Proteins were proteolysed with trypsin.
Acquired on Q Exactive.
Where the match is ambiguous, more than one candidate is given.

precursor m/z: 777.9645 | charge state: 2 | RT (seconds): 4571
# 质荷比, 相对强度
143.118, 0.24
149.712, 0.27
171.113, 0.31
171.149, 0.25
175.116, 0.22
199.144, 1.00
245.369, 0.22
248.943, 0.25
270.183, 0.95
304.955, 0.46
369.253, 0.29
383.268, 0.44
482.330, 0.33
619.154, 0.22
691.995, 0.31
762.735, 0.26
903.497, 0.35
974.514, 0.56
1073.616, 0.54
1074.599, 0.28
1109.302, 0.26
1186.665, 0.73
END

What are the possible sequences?
VVAVLVAQTGLSELR
Certainty: almost certain
Other possibilities: none

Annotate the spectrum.
143.118 = int(VA-CO), 171.113 = int(VA), 171.149 = a2, 175.116 = y1, 199.144 = b2, 270.183 = b3, 369.253 = b4, 482.330 = b5, 903.497 = y8, 974.514 = y9, 1186.665 = y11

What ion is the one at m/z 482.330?
The signal at m/z 482.330 is annotated b5: the first 5 residues (VVAVL), charge 1+.

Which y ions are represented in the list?
y1, y8, y9 and y11.